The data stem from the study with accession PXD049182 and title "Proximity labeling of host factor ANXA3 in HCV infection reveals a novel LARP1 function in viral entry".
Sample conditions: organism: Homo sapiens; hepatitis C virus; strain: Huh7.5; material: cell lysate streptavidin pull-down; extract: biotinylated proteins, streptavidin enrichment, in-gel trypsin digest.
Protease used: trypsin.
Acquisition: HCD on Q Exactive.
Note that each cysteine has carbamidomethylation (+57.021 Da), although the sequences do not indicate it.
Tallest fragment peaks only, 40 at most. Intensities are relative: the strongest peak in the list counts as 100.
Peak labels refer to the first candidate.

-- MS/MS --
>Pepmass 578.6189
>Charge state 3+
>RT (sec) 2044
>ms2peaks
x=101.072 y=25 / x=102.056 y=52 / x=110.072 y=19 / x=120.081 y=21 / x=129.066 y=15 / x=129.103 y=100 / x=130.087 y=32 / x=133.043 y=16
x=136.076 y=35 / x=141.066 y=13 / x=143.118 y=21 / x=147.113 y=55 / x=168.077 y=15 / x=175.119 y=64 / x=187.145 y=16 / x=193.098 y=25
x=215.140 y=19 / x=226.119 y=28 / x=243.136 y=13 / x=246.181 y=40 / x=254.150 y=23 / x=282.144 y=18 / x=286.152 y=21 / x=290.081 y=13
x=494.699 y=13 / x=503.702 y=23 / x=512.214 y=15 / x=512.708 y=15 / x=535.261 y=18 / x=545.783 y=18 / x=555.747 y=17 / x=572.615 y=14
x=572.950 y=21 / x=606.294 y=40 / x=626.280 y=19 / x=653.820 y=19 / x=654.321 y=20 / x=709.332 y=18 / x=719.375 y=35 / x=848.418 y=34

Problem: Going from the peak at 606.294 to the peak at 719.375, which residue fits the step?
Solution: Difference 113.081, in line with leucine or isoleucine (L/I) (residue mass 113.084).

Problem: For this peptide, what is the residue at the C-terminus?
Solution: Lysine, written K.

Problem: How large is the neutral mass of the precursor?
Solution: It is 1732.835 Da, since (m/z − 1.00728) × 3 gives that value.

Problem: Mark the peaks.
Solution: {"a1": 101.072, "immonium E": 102.056, "y1-H2O": 129.103, "y1-NH3": 130.087, "immonium C(cam)": 133.043, "y1": 147.113, "b2-H2O": 168.077, "LE-CO internal": 215.140, "LE internal": 243.136, "y2": 246.181, "b3-NH3": 282.144, "CE internal": 290.081, "y4": 535.261, "y9++": 545.783, "precursor-H2O+++": 572.615, "precursor-H2O+++ iso1": 572.950, "y5": 606.294, "b6-H2O": 626.280, "y11++": 653.820, "y11++ iso1": 654.321, "y12-H2O++": 709.332, "y6": 719.375, "y7": 848.418}

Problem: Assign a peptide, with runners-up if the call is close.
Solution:
#1 QGLETDNKELACEVK | almost certain

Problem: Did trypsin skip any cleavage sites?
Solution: Cleavage did not occur after K8; the total is 1.

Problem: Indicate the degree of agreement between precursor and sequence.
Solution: Since the calculated m/z is 578.6173, the error works out to +2.7 ppm.

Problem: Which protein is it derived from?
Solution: Myosin-10 (MYH10, P35580, Homo sapiens), residues 1227 to 1241.

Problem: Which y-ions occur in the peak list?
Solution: y1, y2, y4, y5, y6, y7, y9 and y11.